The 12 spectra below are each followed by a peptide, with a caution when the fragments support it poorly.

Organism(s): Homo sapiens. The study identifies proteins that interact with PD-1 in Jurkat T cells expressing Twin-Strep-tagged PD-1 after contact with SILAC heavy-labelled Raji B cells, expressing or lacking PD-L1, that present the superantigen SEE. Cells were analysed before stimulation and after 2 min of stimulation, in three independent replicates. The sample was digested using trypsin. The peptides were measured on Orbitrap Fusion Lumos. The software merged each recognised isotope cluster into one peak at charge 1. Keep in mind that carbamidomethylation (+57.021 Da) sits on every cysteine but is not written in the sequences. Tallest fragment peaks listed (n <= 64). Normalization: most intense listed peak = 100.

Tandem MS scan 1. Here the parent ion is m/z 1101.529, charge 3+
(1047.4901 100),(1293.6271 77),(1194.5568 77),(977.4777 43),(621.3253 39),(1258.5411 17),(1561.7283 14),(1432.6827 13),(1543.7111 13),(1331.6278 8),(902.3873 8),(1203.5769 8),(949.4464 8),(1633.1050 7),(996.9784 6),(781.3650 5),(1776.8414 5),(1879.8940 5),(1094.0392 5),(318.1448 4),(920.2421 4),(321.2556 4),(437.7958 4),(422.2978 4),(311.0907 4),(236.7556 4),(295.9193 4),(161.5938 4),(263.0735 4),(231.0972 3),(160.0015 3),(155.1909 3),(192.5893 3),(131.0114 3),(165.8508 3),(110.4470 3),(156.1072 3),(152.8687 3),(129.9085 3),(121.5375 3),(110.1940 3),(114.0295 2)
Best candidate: TPEPPVPCVPEQTEYATIVFPSGMGTSSPAR
Chance of being right: 70%
Other contenders: PTEPPVPCVPEQTEYATIVFPSGMGTSSPAR - 20%
The order of two neighbouring residues is in doubt.
Explained peaks (first sequence): 1047.4901 is y11+, 1293.6271 is y13+, 1194.5568 is y12+, 977.4777 is b9+, 621.3253 is b6+, 1561.7283 is b14+, 1432.6827 is b13+, 1543.7111 is b14-H2O+, 1331.6278 is b12+, 1203.5769 is b11+, 231.0972 is int. TE

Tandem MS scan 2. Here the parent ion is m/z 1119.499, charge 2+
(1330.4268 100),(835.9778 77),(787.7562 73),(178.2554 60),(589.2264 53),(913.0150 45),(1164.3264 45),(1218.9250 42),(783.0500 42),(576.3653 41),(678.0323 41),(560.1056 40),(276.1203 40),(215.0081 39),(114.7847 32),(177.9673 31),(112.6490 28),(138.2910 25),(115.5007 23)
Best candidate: STSWSDRLQNAADMPANMDK
Chance of being right: 60%
Explained peaks: 276.1203 is b3+

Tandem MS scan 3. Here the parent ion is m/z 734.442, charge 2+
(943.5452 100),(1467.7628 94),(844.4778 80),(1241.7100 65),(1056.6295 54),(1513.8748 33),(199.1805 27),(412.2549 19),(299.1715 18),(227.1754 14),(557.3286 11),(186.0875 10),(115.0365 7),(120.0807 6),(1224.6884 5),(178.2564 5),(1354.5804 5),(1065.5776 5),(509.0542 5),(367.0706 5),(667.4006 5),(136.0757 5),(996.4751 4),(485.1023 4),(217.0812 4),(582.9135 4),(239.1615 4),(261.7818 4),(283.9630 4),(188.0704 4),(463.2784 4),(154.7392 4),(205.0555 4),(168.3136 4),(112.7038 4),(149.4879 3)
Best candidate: LLQGGGVPRSRTVK
Chance of being right: 60%
Explained peaks: 1241.7100 is y12+, 1056.6295 is y10+, 199.1805 is a2+, 412.2549 is b4+, 299.1715 is int. LQG, 227.1754 is b2+, 557.3286 is y11++, 1224.6884 is y12-NH3+, 463.2784 is y8-NH3++

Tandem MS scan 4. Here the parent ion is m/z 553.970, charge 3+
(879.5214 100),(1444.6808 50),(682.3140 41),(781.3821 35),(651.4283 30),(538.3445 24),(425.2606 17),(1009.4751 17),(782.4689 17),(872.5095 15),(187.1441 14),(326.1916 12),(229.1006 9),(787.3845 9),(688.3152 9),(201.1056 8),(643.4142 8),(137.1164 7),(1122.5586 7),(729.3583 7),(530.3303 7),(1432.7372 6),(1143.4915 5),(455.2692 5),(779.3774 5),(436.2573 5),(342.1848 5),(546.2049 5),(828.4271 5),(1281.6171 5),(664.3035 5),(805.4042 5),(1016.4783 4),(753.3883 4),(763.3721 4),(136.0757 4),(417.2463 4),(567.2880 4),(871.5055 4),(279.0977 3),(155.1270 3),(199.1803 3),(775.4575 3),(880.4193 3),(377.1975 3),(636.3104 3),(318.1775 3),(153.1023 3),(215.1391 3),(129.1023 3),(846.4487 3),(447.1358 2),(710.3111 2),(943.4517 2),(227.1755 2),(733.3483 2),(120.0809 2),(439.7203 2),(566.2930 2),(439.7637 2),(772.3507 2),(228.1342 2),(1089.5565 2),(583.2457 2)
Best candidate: EVHGCVLDVLLLHR
Chance of being right: 60%
Explained peaks: 651.4283 is y5+, 538.3445 is y4+, 425.2606 is y3+, 1009.4751 is b9+, 1122.5586 is b10+, 530.3303 is y9-H2O++

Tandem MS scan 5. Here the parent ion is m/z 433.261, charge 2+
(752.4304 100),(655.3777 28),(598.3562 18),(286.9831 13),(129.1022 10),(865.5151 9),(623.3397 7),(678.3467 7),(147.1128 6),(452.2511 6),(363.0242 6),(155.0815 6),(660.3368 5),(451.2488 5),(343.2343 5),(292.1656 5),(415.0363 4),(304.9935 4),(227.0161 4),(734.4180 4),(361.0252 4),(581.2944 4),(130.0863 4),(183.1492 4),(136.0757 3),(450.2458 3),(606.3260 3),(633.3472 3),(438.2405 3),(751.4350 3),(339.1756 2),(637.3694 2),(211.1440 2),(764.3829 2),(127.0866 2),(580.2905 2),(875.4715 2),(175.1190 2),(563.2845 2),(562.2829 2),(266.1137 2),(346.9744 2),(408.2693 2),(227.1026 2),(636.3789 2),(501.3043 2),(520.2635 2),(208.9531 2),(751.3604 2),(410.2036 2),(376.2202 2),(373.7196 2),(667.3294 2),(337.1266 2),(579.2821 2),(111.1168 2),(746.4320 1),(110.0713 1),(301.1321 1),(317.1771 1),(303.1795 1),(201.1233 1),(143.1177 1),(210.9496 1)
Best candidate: IPGPGTPVK
Chance of being right: 99%
Protein match: Signaling threshold-regulating transmembrane adapter 1 (SIT1, Q9Y3P8)
Explained peaks: 752.4304 is y8+, 655.3777 is y7+, 598.3562 is y6+, 129.1022 is y1-H2O+, 865.5151 is p+, 147.1128 is y1+, 452.2511 is int. PGTPV, 155.0815 is int. PG, 343.2343 is y3+, 734.4180 is y8-H2O+, 130.0863 is y1-NH3+, 183.1492 is a2+, 637.3694 is y7-H2O+, 211.1440 is b2+, 127.0866 is int. PG-CO, 501.3043 is y5+, 410.2036 is int. PGPGT

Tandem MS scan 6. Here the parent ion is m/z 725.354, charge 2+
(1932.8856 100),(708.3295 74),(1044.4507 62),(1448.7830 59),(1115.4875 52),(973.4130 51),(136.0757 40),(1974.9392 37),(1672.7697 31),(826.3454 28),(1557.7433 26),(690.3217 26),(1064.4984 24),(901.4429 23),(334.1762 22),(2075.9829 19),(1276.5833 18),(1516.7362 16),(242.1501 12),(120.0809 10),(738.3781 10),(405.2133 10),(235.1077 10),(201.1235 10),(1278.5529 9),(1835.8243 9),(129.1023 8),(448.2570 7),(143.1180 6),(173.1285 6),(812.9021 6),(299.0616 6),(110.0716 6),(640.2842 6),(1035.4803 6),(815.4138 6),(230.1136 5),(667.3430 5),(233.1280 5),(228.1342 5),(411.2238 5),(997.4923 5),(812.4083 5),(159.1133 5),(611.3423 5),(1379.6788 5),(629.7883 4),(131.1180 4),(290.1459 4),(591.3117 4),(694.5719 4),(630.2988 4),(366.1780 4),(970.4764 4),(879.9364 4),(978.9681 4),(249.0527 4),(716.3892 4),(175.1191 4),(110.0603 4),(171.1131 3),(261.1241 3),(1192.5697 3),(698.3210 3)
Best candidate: GVTQYYAYVTER
Chance of being right: 90%
Protein match: Probable ATP-dependent RNA helicase DDX6 (DDX6, P26196)
Explained peaks: 136.0757 is Y immonium, 1064.4984 is y8+, 901.4429 is y7+, 1276.5833 is y10-NH3+, 738.3781 is y6+, 405.2133 is y3+, 129.1023 is a2+, 667.3430 is y5+, 175.1191 is y1+, 1192.5697 is y9+

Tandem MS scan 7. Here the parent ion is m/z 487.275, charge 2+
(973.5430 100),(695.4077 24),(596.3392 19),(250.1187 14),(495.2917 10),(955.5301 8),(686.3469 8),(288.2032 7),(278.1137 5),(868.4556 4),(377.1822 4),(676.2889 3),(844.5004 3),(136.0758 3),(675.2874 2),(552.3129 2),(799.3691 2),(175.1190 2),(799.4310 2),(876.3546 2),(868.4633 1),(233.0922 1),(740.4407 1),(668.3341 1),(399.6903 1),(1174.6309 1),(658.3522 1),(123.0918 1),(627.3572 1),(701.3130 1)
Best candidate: ESLRAELR
Chance of being right: 90%
Protein match: Programmed cell death protein 1 (PDCD1, Q15116)
Explained peaks: 973.5430 is p+, 686.3469 is b6+, 288.2032 is y2+, 844.5004 is y7+, 175.1190 is y1+, 799.4310 is b7+, 740.4407 is y6-NH3+, 668.3341 is b6-H2O+, 658.3522 is a6+, 627.3572 is y5-NH3+

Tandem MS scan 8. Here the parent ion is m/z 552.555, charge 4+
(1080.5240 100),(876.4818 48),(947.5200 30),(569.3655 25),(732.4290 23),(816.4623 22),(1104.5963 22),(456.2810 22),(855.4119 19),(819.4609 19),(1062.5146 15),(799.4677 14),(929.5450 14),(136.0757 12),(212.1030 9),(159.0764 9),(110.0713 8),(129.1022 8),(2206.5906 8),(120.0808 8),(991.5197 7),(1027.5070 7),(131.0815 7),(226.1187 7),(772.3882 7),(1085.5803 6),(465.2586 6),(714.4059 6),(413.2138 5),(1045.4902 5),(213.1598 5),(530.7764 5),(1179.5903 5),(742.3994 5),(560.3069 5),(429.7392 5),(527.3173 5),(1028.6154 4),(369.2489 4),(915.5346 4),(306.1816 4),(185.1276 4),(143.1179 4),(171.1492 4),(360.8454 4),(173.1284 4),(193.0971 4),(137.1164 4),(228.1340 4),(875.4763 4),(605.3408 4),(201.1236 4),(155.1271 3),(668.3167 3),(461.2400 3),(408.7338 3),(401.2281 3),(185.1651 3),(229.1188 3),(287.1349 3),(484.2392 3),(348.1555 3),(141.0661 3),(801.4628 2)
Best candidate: INLKPSYLVVPQTGFHHEK
Chance of being right: 90%
Protein match: Intermembrane lipid transfer protein VPS13C (VPS13C, Q709C8)
Explained peaks: 1080.5240 is y9+, 816.4623 is b7+, 855.4119 is y7+, 1062.5146 is y9-H2O+, 929.5450 is b8+, 136.0757 is Y immonium, 110.0713 is H immonium, 129.1022 is y1-H2O+, 120.0808 is F immonium, 413.2138 is y3+, 1179.5903 is y10+, 560.3069 is int. PSYLV, 1028.6154 is b9+, 360.8454 is y9+++, 228.1340 is b2+, 668.3167 is int. PQTGFH, 461.2400 is int. PSYL, 408.7338 is b7++, 287.1349 is int. QTG, 348.1555 is int. PSY

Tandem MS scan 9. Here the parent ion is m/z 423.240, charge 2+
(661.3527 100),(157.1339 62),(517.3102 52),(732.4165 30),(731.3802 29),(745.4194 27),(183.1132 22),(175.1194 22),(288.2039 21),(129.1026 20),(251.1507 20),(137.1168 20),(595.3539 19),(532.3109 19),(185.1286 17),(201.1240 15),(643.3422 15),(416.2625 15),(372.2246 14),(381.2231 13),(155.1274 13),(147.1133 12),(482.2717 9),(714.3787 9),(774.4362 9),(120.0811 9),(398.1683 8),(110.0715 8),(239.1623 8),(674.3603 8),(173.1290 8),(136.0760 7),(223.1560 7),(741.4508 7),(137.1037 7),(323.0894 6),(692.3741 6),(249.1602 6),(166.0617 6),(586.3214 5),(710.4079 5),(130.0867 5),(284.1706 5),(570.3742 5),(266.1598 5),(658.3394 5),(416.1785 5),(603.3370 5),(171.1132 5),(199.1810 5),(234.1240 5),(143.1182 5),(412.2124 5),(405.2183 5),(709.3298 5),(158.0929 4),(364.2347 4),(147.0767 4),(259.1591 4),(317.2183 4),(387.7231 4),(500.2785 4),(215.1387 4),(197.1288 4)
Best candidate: ALENTAVK
Chance of being right: 99%
Protein match: Tripeptidyl-peptidase 2 (TPP2, P29144)
Explained peaks: 661.3527 is y6+, 157.1339 is a2+, 129.1026 is y1-H2O+, 532.3109 is y5+, 185.1286 is b2+, 201.1240 is y4-NH3++, 643.3422 is y6-H2O+, 147.1133 is y1+, 774.4362 is y7+, 130.0867 is y1-NH3+, 416.1785 is int. ENTA, 317.2183 is y3+, 387.7231 is y7++

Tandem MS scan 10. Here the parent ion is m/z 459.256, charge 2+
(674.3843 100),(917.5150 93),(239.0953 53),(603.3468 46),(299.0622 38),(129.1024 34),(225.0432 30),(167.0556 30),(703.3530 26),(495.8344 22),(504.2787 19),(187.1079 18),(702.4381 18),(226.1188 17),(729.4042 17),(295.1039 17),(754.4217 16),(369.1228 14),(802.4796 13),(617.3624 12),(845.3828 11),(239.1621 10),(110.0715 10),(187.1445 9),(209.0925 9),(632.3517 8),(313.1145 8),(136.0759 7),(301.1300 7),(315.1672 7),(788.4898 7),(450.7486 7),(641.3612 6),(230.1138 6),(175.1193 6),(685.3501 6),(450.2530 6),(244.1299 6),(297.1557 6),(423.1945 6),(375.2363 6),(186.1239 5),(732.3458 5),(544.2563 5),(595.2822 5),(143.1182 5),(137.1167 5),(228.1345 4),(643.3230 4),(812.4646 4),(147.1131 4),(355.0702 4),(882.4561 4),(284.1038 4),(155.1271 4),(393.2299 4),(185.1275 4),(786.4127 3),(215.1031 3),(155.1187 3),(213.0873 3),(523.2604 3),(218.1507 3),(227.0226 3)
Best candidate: DKAVESLR
Chance of being right: 99%
Explained peaks: 674.3843 is y6+, 603.3468 is y5+, 504.2787 is y4+, 226.1188 is b2-H2O+, 802.4796 is y7+, 315.1672 is b3+, 450.7486 is p-NH3++, 175.1193 is y1+, 450.2530 is p-H2O++, 244.1299 is b2+, 297.1557 is b3-H2O+, 375.2363 is y3+, 393.2299 is y7-NH3++

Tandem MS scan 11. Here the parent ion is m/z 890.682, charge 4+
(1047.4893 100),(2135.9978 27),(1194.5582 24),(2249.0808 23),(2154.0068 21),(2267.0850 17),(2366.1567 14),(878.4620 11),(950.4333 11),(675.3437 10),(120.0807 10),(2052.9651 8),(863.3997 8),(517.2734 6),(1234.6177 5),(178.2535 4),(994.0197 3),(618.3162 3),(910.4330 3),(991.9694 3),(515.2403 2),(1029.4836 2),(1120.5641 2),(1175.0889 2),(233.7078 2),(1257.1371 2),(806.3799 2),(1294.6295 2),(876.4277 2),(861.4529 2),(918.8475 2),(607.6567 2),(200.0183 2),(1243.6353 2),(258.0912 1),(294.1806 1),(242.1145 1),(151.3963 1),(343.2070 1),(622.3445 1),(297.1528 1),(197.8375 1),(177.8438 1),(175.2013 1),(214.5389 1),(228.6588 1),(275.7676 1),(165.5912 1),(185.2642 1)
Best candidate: EKTPEPPVPCVPEQTEYATIVFPSGMGTSSPAR
Chance of being right: 90%
Protein match: Programmed cell death protein 1 (PDCD1, Q15116)
Explained peaks: 1047.4893 is y11+, 2135.9978 is b19-H2O+, 1194.5582 is y12+, 2249.0808 is b20-H2O+, 2154.0068 is b19+, 2267.0850 is b20+, 2366.1567 is b21+, 878.4620 is b8+, 950.4333 is y10+, 675.3437 is y7+, 120.0807 is F immonium, 2052.9651 is b18+, 863.3997 is y9+, 517.2734 is y5+, 1234.6177 is b11+, 618.3162 is y6+, 515.2403 is y11-H2O++, 1029.4836 is y11-H2O+, 1175.0889 is b21-NH3++, 1257.1371 is b22++, 806.3799 is y8+, 258.0912 is int. PC, 294.1806 is int. PPV, 242.1145 is int. PSG, 343.2070 is y3+

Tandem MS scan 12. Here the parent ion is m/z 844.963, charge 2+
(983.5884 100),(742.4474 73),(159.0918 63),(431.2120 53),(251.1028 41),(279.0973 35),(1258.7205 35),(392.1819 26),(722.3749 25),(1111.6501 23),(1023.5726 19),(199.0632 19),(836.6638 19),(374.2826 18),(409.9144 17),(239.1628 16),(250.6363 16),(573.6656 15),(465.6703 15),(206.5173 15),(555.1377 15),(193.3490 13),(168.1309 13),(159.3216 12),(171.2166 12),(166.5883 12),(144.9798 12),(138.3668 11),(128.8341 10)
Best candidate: MLWFQGAIPAAIATAK
Chance of being right: 90%
Protein match: UBX domain-containing protein 4 (UBXN4, Q92575)
Explained peaks: 983.5884 is y11+, 742.4474 is y8+, 159.0918 is W immonium, 431.2120 is b3+, 1258.7205 is y13+, 1111.6501 is y12+